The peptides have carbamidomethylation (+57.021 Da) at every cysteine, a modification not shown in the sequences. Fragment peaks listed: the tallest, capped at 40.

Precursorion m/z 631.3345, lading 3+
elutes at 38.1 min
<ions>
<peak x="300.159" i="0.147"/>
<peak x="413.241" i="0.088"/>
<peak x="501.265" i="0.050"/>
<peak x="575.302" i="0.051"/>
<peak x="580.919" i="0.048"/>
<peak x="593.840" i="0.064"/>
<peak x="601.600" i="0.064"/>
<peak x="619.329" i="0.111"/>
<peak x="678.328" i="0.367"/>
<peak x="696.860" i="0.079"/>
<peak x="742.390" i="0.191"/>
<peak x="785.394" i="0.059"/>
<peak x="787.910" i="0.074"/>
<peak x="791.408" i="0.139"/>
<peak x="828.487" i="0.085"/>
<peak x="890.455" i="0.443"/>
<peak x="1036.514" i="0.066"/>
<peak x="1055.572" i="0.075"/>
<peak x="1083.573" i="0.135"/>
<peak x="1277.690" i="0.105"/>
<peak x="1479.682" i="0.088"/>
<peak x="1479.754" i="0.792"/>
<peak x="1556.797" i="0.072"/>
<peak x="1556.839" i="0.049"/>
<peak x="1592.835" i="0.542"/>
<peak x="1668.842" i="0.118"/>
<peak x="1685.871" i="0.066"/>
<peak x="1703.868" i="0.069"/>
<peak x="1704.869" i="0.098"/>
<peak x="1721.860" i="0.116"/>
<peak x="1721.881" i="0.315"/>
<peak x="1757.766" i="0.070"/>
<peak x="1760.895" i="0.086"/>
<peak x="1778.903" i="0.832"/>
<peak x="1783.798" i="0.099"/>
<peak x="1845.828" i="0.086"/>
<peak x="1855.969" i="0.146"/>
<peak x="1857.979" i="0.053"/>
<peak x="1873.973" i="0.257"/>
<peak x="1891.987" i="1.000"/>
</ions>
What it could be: {"LGELSDKIGSTIDDTISK": "very high"}
Mods: none; Chemical formula: C80H138N20O32; Mass error: +1.6 ppm; Protein match: Clathrin interactor 1 (Clint1, Q99KN9); Protein's organism: Mus musculus; Precursor neutral mass: 1890.982 Da; Residues the ladder does not order: G9-T11, D13-K18
Assigned peaks:
* 300.159 = b3
* 413.241 = b4
* 575.302 = y11^2
* 678.328 = y6
* 696.860 = y13^2
* 787.910 = y15-H2O^2
* 791.408 = y7
* 1036.514 = y10
* 1083.573 = b11-H2O
* 1277.690 = y12
* 1479.754 = y14
* 1592.835 = y15
* 1703.868 = y16-H2O
* 1704.869 = y16-NH3
* 1721.881 = y16
* 1760.895 = y17-H2O
* 1778.903 = y17
* 1891.987 = p

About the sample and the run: Taxon: Mus musculus. Digest: trypsin. The spectra were recorded on timsTOF Pro.